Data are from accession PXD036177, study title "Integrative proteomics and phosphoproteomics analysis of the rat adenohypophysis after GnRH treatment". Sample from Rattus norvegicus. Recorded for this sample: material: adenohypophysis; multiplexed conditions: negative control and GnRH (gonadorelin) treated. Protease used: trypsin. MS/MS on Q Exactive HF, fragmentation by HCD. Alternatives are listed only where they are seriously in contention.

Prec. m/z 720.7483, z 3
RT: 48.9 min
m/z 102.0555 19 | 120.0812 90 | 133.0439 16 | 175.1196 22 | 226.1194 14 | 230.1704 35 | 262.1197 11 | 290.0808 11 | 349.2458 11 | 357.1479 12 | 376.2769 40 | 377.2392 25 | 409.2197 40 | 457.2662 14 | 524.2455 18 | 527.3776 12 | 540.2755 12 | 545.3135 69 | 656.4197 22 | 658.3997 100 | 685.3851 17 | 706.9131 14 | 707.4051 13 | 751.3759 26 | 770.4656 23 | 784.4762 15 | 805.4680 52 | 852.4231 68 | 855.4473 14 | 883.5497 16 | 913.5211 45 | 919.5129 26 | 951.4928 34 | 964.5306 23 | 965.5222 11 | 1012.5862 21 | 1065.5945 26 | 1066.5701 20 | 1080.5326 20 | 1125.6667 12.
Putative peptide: (+229.16)-LLAEQEVLAPQVVLAHGGS (confidence 90%)
Mods: a TMT 6/10/11-plex tag on the N-terminus
Precursor mass error: +3.6 ppm
Explained intensity: 20%
From protein: Alpha-mannosidase (Man2b1, F7FG85)
Protein positions: 869-887
Termini: one end was not made by the enzyme
Interpreted peaks:
m/z 102.0555 19 [Imm-E] | 120.0812 90 [unknown] | 133.0439 16 [unknown] | 175.1196 22 [unknown] | 226.1194 14 [unknown] | 230.1704 35 [intact tag] | 262.1197 11 [unknown] | 290.0808 11 [unknown] | 349.2458 11 [unknown] | 357.1479 12 [y4] | 376.2769 40 [unknown] | 377.2392 25 [unknown] | 409.2197 40 [unknown] | 457.2662 14 [unknown] | 524.2455 18 [unknown] | 527.3776 12 [b3] | 540.2755 12 [unknown] | 545.3135 69 [unknown] | 656.4197 22 [b4] | 658.3997 100 [unknown] | 685.3851 17 [unknown] | 706.9131 14 [unknown] | 707.4051 13 [unknown] | 751.3759 26 [unknown] | 770.4656 23 [unknown] | 784.4762 15 [b5] | 805.4680 52 [unknown] | 852.4231 68 [unknown] | 855.4473 14 [unknown] | 883.5497 16 [unknown] | 913.5211 45 [b6] | 919.5129 26 [unknown] | 951.4928 34 [unknown] | 964.5306 23 [y10] | 965.5222 11 [unknown] | 1012.5862 21 [b7] | 1065.5945 26 [unknown] | 1066.5701 20 [unknown] | 1080.5326 20 [unknown] | 1125.6667 12 [b8].